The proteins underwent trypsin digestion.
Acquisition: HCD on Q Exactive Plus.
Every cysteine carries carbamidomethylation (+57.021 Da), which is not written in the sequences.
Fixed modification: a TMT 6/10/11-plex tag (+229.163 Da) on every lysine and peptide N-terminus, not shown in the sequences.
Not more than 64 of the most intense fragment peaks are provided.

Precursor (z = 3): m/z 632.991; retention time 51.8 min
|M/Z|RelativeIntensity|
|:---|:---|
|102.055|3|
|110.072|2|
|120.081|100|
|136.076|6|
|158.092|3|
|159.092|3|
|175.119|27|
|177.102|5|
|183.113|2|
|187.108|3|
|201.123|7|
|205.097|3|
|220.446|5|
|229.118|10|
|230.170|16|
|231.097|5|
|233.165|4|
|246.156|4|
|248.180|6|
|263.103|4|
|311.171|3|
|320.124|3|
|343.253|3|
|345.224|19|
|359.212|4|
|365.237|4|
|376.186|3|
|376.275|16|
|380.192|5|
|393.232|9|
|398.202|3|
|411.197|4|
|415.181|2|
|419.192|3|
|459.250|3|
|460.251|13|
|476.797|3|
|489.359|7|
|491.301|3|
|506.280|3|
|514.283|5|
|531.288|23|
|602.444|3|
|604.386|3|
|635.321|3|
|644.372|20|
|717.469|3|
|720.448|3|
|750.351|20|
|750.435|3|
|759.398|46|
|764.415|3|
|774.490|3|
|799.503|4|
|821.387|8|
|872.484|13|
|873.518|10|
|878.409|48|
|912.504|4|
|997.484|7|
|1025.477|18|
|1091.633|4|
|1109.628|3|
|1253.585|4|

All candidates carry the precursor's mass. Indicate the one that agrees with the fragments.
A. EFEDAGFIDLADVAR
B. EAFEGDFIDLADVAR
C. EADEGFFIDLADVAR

The answer is A. Matched ions (b and y): 16 for A, 12 for B and 12 for C.

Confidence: 0.99
Marked peaks: imm E 102.06, imm F 120.08, y1-NH3 158.09, y1 175.12, internal GF-CO 177.10, internal ID-CO 201.12, internal GF 205.10, internal ID 229.12, tag ion 230.17, y2 246.16, y3 345.22, b1 359.21, internal FID 376.19, internal DLAD 415.18, y4 460.25, b2 506.28, y5 531.29, b3 635.32, y6 644.37, b4 750.35, y7 759.40, b5 821.39, y8 872.48, b6 878.41, a7 997.48, b7 1025.48, b9 1253.59